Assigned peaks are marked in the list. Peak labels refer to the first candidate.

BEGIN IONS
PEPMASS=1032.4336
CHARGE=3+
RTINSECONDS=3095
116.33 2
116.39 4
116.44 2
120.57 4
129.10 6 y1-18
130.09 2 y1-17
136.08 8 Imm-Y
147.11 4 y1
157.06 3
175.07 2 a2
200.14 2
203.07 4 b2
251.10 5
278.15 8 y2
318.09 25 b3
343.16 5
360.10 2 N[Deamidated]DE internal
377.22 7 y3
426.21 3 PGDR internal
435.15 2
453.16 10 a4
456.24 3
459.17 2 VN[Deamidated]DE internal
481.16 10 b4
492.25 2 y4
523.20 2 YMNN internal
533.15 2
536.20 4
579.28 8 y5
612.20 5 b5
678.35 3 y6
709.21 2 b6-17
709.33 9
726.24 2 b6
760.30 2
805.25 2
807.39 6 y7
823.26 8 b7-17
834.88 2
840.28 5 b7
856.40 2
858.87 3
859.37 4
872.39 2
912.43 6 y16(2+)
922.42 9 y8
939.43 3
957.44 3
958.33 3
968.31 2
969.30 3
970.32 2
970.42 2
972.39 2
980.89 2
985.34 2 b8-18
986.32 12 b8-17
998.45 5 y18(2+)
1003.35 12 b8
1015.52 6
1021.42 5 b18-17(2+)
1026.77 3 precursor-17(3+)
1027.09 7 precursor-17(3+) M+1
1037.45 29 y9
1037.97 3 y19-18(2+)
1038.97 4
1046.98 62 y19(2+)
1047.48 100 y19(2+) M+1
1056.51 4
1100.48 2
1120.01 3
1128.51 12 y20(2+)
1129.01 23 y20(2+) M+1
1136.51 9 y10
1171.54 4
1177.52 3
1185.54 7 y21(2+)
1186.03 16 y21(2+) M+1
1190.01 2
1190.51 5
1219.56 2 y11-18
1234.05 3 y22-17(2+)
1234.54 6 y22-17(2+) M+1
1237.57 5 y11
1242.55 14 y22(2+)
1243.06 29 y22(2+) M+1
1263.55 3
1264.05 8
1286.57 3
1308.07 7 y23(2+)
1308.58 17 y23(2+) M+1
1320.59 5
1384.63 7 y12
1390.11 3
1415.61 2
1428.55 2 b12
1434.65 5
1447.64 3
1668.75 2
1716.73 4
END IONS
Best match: SDDYMNNYPGDRPADFTVN[Deamidated]DEVSDVMK [99%]
Mods: deamidation on N19; Elemental formula: C130H191N33O51S2; Matched intensity: 77%; Bond coverage: 22 of 26; Source protein: Condensin complex subunit dpy-26 (dpy-26, G5EGE9); Protein's organism: Caenorhabditis elegans; Precursor neutral mass: 3094.279 Da

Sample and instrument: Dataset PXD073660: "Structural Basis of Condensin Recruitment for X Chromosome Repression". The sample was obtained from Caenorhabditis elegans. Experimental condition: treatment: BS3 cross-linking; dose: 0.5 mM BS3; extract: in-gel trypsin digest of cross-linked bands. The digesting enzyme was trypsin. Spectra from Orbitrap Ascend.